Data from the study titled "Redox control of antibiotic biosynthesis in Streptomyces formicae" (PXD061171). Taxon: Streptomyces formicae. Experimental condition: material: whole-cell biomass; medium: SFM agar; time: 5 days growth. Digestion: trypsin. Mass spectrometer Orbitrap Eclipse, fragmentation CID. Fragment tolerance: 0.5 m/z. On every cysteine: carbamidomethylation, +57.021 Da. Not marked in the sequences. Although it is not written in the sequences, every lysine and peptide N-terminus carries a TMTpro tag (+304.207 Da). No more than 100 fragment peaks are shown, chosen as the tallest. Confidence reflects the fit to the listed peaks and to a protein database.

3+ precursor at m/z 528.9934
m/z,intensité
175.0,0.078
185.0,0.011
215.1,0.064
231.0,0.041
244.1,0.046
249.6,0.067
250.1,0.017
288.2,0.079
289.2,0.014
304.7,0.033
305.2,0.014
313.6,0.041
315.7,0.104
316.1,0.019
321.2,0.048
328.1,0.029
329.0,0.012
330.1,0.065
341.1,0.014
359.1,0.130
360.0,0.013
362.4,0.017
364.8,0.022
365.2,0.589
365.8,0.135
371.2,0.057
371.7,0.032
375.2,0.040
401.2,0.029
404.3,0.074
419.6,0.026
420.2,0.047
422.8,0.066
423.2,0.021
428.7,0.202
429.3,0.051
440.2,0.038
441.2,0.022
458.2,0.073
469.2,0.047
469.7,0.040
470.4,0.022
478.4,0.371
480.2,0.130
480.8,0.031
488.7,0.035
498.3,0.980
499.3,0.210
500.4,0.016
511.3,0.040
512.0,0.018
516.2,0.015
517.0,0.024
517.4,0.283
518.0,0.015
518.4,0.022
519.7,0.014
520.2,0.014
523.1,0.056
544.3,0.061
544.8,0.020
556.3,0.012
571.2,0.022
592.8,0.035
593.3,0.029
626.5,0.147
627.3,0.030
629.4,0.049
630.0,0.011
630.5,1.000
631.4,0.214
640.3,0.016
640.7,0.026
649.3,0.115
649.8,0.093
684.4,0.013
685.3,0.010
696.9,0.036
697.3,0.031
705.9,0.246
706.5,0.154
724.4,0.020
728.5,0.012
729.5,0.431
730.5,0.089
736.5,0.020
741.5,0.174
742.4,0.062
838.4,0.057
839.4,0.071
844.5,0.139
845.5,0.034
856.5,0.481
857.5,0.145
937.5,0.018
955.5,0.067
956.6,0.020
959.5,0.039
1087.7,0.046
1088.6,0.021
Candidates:
#1 VLLVDDQPLLR (highly likely, 90%)
#2 VLLVDDQPLIR (less likely, 5%)
Formula: C66[13C]7H126N16[15N]2O20
Precursor mass error: +0.8 ppm
Matched intensity: 73%
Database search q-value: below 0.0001
Residues the ladder does not order: none
Annotation under the best match:
| m/z | ion |
|---|---|
| 630.5 | b3 |
| 498.3 | y4 |
| 365.2 | b4++ |
| 856.5 | y7 |
| 729.5 | b4 |
| 478.4 | y8++ |
| 517.4 | b2 |
| 705.9 | b10++ |
| 631.4 | b3 isotope |
| 499.3 | y4 isotope |
| 428.7 | y7++ |
| 741.5 | y6 |
| 626.5 | y5 |
| 857.5 | y7 isotope |
| 844.5 | b5 |
| 480.2 | b6++ or y4-H2O |
| 649.3 | b9++ |
| 315.7 | b3++ |
| 730.5 | b4 isotope |
| 288.2 | y2 |
| 404.3 | b1 |
| 955.5 | y8 |
| 422.8 | b5++ |
| 742.4 | y6 isotope |
| 544.3 | b7++ |
| 1087.7 | b7 |
| 959.5 | b6 |
| 845.5 | b5 isotope |
| 627.3 | y5 isotope |
| 401.2 | y3 |
| 1088.6 | b7 isotope |
| 956.6 | y8 isotope |